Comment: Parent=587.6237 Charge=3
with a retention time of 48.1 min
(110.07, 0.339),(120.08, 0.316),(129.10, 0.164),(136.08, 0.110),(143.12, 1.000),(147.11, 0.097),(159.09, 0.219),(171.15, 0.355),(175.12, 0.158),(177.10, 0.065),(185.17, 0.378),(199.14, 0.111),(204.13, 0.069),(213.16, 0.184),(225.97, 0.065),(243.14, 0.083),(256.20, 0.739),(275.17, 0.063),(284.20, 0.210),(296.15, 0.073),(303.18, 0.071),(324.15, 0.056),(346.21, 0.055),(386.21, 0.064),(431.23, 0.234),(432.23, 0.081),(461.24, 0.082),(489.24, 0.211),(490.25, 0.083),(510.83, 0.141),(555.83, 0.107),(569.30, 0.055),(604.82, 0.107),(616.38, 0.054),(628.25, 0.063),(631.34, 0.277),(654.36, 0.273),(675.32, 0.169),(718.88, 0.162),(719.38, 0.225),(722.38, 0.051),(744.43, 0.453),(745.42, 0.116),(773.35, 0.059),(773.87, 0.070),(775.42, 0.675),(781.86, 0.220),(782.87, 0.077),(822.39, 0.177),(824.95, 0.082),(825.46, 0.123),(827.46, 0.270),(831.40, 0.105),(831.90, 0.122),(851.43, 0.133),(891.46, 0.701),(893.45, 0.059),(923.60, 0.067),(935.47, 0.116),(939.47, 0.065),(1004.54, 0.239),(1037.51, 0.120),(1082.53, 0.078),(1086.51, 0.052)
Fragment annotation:
* 175.12 = y1
* 303.18 = y3
* 489.24 = y5
* 675.32 = y6
* 822.39 = y7
* 935.47 = y8
* 1082.53 = y9
* 781.86 = y13^2
* 831.40 = y14^2
* 199.14 = b2
* 939.47 = b8
* 773.35 = y13-NH3^2
* 461.24 = b8-H2O^2
* 171.15 = a2
* 110.07 = imm(H)
* 120.08 = imm(F)
* 159.09 = imm(W)
* 831.90 = y14^2+i
Sequence: VVNNDHFLFWGEAGR
Match confidence: 99%
Precursor mass error: +3.5 ppm | Matched intensity: 26% | Bond coverage: 9 of 14 | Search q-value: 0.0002 | Order taken from the database: N3-H6, G11-E12, A13-G14

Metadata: The biological material was derived from Scophthalmus maximus. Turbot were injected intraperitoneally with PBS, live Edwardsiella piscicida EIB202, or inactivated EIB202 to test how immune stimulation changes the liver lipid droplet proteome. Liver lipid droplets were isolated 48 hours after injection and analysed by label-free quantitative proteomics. Conditions of this sample: material: liver lipid droplets; time: 48 hours post-injection; treatment: PBS injection (control). Peptides were generated by digestion with trypsin. Mass spectrometer: Q Exactive HF. Fragmentation method: HCD.